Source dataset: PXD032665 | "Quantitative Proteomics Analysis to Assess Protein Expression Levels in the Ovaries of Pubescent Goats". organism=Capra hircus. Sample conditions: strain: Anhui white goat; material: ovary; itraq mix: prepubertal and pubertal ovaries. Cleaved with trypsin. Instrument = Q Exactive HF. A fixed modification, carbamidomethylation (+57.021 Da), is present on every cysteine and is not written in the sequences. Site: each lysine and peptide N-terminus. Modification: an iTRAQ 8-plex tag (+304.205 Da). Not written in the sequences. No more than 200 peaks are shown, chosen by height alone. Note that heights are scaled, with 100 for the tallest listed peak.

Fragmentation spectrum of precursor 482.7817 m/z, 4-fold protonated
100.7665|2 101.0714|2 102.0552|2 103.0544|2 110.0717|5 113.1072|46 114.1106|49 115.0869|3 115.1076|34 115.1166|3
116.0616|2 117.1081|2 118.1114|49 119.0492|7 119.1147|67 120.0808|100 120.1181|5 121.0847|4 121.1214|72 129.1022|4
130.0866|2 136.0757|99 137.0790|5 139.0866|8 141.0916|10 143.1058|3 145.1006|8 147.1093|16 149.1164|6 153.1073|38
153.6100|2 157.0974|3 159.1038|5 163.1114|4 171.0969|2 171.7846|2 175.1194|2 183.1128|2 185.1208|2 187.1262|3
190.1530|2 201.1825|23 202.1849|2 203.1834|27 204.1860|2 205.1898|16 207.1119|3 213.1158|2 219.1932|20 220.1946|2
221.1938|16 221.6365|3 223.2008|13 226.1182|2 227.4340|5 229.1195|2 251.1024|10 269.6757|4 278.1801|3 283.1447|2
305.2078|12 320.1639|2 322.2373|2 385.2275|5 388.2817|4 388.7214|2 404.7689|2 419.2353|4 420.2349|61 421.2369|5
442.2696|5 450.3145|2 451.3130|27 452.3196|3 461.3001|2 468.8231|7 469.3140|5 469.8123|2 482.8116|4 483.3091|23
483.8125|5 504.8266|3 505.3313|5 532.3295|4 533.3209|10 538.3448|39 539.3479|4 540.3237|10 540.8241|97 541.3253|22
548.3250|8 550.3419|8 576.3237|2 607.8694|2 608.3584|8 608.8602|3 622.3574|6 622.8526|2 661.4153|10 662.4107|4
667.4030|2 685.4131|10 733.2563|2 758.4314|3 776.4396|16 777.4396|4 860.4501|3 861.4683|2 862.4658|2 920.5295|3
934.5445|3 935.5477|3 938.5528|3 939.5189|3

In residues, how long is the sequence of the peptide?
8 amino acid residues.

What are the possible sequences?
DLKDYFSK
Match confidence: 90%

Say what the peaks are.
451.31 (y(1)) | 538.34 (y(2)) | 269.68 (y(2)²⁺) | 685.41 (y(3)) | 420.23 (b(1)) | 533.32 (b(2)) | 540.82 (b(4)²⁺) | 622.36 (b(5)²⁺) | 667.40 (y(3)-H2O) | 661.42 (LKD internal) | 136.08 (imm(Y)) | 305.21 (tag ion) | 113.11 (reporter ion) | 114.11 (reporter ion) | 115.11 (reporter ion) | 115.12 (reporter ion) | 117.11 (reporter ion) | 118.11 (reporter ion) | 119.11 (reporter ion) | 120.12 (reporter ion) | 121.12 (reporter ion) | 137.08 (imm(Y)+i) | 421.24 (b(1)+i) | 452.32 (y(1)+i) | 539.35 (y(2)+i) | 541.33 (b(4)²⁺+i)

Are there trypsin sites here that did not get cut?
1; cleavage was missed after K3.

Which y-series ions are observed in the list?
y1, y2 and y3.

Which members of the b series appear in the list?
b1, b2, b4 and b5.

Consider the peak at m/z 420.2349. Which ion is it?
You are looking at b(1) at m/z 420.2349, which corresponds to the first residue (D), charge 1+.